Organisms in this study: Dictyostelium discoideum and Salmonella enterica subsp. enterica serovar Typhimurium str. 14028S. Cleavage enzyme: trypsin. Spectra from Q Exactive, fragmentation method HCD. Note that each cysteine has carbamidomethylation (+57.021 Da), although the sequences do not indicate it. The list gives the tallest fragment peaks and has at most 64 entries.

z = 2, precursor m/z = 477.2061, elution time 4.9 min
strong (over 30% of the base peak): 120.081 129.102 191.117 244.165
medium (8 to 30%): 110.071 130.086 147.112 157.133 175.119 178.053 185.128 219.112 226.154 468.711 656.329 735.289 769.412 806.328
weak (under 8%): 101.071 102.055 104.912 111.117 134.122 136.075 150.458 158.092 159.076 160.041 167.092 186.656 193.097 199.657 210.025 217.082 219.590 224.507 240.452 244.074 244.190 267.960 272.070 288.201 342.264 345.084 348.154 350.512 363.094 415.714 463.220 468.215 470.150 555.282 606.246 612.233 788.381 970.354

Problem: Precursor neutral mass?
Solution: Subtract 1.00728 from the m/z and multiply the result by 2: 952.398 Da.

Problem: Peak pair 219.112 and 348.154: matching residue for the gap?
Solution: The two peaks differ by 129.042; this matches glutamate (E), residue mass 129.043.

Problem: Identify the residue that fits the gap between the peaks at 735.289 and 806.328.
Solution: Gap 71.039: alanine (A), residue mass 71.037.

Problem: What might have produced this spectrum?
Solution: FAECSDPK
Posterior probability: 99%
Also possible: n/a

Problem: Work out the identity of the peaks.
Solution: {"120.08": "imm(F)", "244.17": "y2", "191.12": "a2", "129.10": "y1-H2O", "147.11": "y1", "735.29": "y6", "219.11": "b2", "806.33": "y7", "226.15": "y2-H2O", "130.09": "y1-NH3", "606.25": "y5", "363.09": "int CSD", "102.06": "imm(E)", "348.15": "b3", "345.08": "int CSD-H2O"}

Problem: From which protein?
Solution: Lysosome membrane protein 2-B (lmpB, Q9BKJ9, Dictyostelium discoideum), residues 314 to 321.

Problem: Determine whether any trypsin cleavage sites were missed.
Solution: No.

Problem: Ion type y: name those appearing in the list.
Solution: y1, y2, y5, y6 and y7.

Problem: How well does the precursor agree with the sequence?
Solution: The calculated m/z is 477.2053, so the error is +1.7 ppm.